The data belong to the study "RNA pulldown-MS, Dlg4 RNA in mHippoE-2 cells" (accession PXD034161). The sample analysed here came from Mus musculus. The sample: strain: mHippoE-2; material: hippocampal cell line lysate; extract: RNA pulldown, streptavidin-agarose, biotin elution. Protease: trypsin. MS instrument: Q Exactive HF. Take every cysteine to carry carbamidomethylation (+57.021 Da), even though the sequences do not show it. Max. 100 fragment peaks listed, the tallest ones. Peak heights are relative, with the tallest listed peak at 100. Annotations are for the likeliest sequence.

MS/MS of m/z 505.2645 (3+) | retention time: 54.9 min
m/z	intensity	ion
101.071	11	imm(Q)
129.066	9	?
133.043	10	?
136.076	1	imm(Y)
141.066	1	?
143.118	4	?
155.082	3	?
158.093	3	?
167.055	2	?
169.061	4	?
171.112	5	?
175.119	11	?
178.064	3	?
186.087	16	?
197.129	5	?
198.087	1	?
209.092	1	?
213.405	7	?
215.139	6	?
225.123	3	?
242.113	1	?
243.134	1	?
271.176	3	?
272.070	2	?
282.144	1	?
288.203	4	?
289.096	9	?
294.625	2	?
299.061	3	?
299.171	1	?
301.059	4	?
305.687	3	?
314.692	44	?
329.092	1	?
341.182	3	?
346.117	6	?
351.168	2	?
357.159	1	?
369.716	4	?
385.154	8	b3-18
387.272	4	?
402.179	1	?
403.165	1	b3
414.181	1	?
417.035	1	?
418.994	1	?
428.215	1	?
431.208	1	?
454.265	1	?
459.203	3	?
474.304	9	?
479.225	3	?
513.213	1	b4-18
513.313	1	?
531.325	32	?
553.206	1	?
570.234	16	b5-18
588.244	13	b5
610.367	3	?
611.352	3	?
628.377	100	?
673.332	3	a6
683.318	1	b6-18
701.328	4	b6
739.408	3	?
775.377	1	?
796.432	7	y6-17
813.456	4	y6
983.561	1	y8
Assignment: DTWQGLYKDFLK
Est. probability: 80%
Other contenders: anything else 20%
Precursor neutral mass: 1512.772 Da